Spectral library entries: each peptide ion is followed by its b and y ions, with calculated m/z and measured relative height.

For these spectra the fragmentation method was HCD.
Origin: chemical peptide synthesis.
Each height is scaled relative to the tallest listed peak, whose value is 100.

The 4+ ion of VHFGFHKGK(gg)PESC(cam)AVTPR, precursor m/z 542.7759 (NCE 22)
* 175.119 -> 6 (y1)
* 237.135 -> 36 (b2)
* 272.172 -> 18 (y2)
* 352.181 -> 11 (y6^2+)
* 373.219 -> 43 (y3)
* 395.697 -> 7 (y7^2+)
* 427.227 -> 18 (b7^2+)
* 460.239 -> 14 (b11^3+)
* 472.288 -> 63 (y4)
* 481.917 -> 7 (y12^3+)
* 489.249 -> 22 (b12^3+)
* 508.745 -> 7 (y9^2+)
* 566.272 -> 73 (b14^3+)
* 599.295 -> 35 (b15^3+)
* 644.656 -> 100 (y16^3+)
* 658.325 -> 13 (y11^2+)
* 689.854 -> 21 (b11^2+)
* 690.343 -> 30 (y17^3+)
* 703.356 -> 13 (y6)
* 722.372 -> 9 (y12^2+)
* 733.370 -> 7 (b12^2+)
* 790.388 -> 12 (y7)
* 813.386 -> 7 (b13^2+)
* 848.904 -> 20 (b14^2+)
* 898.438 -> 6 (b15^2+)

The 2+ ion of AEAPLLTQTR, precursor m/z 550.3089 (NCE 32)
* 175.119 -> 5 (y1)
* 201.087 -> 71 (b2)
* 272.124 -> 13 (b3)
* 276.167 -> 4 (y2)
* 366.224 -> 1 (y6^2+)
* 369.177 -> 2 (b4)
* 404.225 -> 7 (y3)
* 414.751 -> 100 (y7^2+)
* 450.269 -> 18 (y8^2+)
* 482.261 -> 2 (b5)
* 505.273 -> 42 (y4)
* 618.357 -> 60 (y5)
* 731.441 -> 33 (y6)
* 828.494 -> 78 (y7)
* 899.531 -> 25 (y8)

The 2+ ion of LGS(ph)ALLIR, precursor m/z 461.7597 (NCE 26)
* 171.113 -> 48 (b2)
* 175.119 -> 28 (y1)
* 257.689 -> 7 (y4^2+)
* 288.203 -> 38 (y2)
* 338.111 -> 20 (b3)
* 401.287 -> 100 (y3)
* 405.218 -> 2 (y7^2+)
* 409.148 -> 3 (b4)
* 514.371 -> 78 (y4)
* 522.232 -> 4 (b5)
* 585.408 -> 41 (y5)
* 635.316 -> 2 (b6)
* 752.407 -> 42 (y6)
* 809.428 -> 61 (y7)

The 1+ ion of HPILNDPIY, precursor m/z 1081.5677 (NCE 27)
* 235.119 -> 33 (b2)
* 348.203 -> 22 (b3)
* 392.218 -> 21 (y3)
* 461.287 -> 18 (b4)
* 507.245 -> 5 (y4)
* 575.330 -> 16 (b5)
* 621.288 -> 3 (y5)
* 690.357 -> 100 (b6)
* 734.372 -> 8 (y6)
* 787.410 -> 3 (b7)
* 847.456 -> 16 (y7)
* 900.494 -> 18 (b8)
* 944.509 -> 40 (y8)

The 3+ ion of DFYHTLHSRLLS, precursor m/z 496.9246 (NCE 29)
* 106.050 -> 13 (y1)
* 110.071 -> 12 (imm(H))
* 219.134 -> 3 (y2)
* 263.103 -> 18 (b2)
* 356.709 -> 15 (y6^2+)
* 413.251 -> 2 (y7^2+)
* 457.711 -> 5 (b7^2+)
* 463.775 -> 9 (y8^2+)
* 532.304 -> 53 (y9^2+)
* 575.351 -> 26 (y5)
* 579.278 -> 4 (b9^2+)
* 613.836 -> 100 (y10^2+)
* 635.820 -> 4 (b10^2+)
* 664.273 -> 3 (b5)
* 687.370 -> 5 (y11^2+)
* 692.362 -> 11 (b11^2+)
* 712.410 -> 16 (y6)
* 777.357 -> 3 (b6)
* 825.494 -> 8 (y7)
* 926.542 -> 15 (y8)

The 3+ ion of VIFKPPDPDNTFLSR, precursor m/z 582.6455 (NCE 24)
* 175.119 -> 1 (y1)
* 213.160 -> 31 (b2)
* 262.151 -> 2 (y2)
* 360.228 -> 1 (b3)
* 375.235 -> 5 (y3)
* 399.231 -> 1 (b7^2+)
* 475.241 -> 14 (y8^2+)
* 522.303 -> 9 (y4)
* 612.817 -> 1 (b11^2+)
* 623.351 -> 6 (y5)
* 629.807 -> 100 (y11^2+)
* 693.854 -> 12 (y12^2+)
* 737.394 -> 9 (y6)
* 767.388 -> 91 (y13^2+)
* 797.456 -> 7 (b7)
* 823.930 -> 11 (y14^2+)
* 852.421 -> 2 (y7)
* 949.474 -> 8 (y8)
* 1009.535 -> 2 (b9)
* 1161.553 -> 2 (y10)
* 1258.606 -> 7 (y11)

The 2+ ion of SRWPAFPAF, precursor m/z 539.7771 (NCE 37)
* 166.086 -> 27 (y1)
* 237.123 -> 10 (y2)
* 244.140 -> 10 (b2)
* 264.140 -> 2 (b4^2+)
* 299.658 -> 2 (b5^2+)
* 334.176 -> 31 (y3)
* 373.193 -> 3 (b6^2+)
* 421.719 -> 2 (b7^2+)
* 430.220 -> 7 (b3)
* 481.245 -> 2 (y4)
* 527.273 -> 2 (b4)
* 598.310 -> 42 (b5)
* 745.378 -> 100 (b6)
* 842.431 -> 1 (b7)
* 913.468 -> 11 (b8)

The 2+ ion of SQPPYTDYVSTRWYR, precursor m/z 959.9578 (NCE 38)
* 175.119 -> 49 (y1)
* 216.098 -> 89 (b2)
* 313.151 -> 5 (b3)
* 338.182 -> 8 (y2)
* 524.262 -> 20 (y3)
* 565.791 -> 86 (y8^2+)
* 623.304 -> 7 (y9^2+)
* 673.828 -> 3 (y10^2+)
* 755.360 -> 5 (y11^2+)
* 803.886 -> 47 (y12^2+)
* 852.412 -> 100 (y13^2+)
* 868.442 -> 10 (y6)
* 967.511 -> 5 (y7)
* 1130.574 -> 18 (y8)
* 1346.649 -> 5 (y10)
* 1606.765 -> 10 (y12)

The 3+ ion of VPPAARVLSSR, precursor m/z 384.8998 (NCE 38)
* 175.119 -> 15 (y1)
* 197.128 -> 5 (b2)
* 262.151 -> 2 (y2)
* 349.183 -> 5 (y3)
* 359.222 -> 1 (y6^2+)
* 394.741 -> 5 (y7^2+)
* 430.259 -> 19 (y8^2+)
* 462.267 -> 8 (y4)
* 478.785 -> 100 (y9^2+)
* 527.312 -> 8 (y10^2+)
* 561.336 -> 11 (y5)

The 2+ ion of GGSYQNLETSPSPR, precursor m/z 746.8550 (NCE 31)
* 115.050 -> 1 (b2)
* 175.119 -> 2 (y1)
* 202.082 -> 10 (b3)
* 272.172 -> 13 (y2)
* 359.204 -> 6 (y3)
* 365.146 -> 8 (b4)
* 456.257 -> 48 (y4)
* 493.204 -> 7 (b5)
* 543.289 -> 44 (y5)
* 564.786 -> 4 (y10^2+)
* 607.247 -> 3 (b6)
* 644.336 -> 71 (y6)
* 646.318 -> 2 (y11^2+)
* 720.331 -> 9 (b7)
* 773.379 -> 100 (y7)
* 849.374 -> 2 (b8)
* 886.463 -> 50 (y8)
* 1000.506 -> 88 (y9)
* 1128.564 -> 37 (y10)
* 1291.628 -> 2 (y11)

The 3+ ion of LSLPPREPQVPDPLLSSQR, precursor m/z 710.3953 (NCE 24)
* 175.119 -> 3 (y1)
* 201.123 -> 13 (b2)
* 314.207 -> 4 (b3)
* 390.210 -> 3 (y3)
* 400.735 -> 33 (y7^2+)
* 411.260 -> 2 (b4)
* 445.758 -> 1 (b8^2+)
* 477.242 -> 11 (y4)
* 506.775 -> 100 (y9^2+)
* 509.788 -> 24 (b9^2+)
* 556.309 -> 9 (y10^2+)
* 559.322 -> 25 (b10^2+)
* 590.326 -> 12 (y5)
* 668.865 -> 1 (y12^2+)
* 703.410 -> 3 (y6)
* 713.888 -> 1 (b13^2+)
* 770.430 -> 2 (b14^2+)
* 793.457 -> 2 (b7)
* 800.462 -> 48 (y7)
* 811.436 -> 1 (y14^2+)
* 826.972 -> 1 (b15^2+)
* 859.963 -> 16 (y15^2+)
* 908.489 -> 86 (y16^2+)
* 915.489 -> 8 (y8)
* 965.031 -> 10 (y17^2+)
* 1008.547 -> 8 (y18^2+)
* 1012.542 -> 82 (y9)
* 1018.568 -> 21 (b9)
* 1111.611 -> 2 (y10)
* 1117.636 -> 52 (b10)
* 1329.716 -> 3 (b12)

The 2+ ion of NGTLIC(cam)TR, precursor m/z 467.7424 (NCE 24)
* 172.072 -> 20 (b2)
* 175.119 -> 3 (y1)
* 273.119 -> 25 (b3)
* 275.144 -> 4 (y4^2+)
* 276.167 -> 6 (y2)
* 331.686 -> 9 (y5^2+)
* 382.210 -> 3 (y6^2+)
* 386.203 -> 6 (b4)
* 410.721 -> 2 (y7^2+)
* 436.197 -> 63 (y3)
* 499.287 -> 2 (b5)
* 549.281 -> 100 (y4)
* 662.365 -> 96 (y5)
* 763.413 -> 27 (y6)
* 820.435 -> 10 (y7)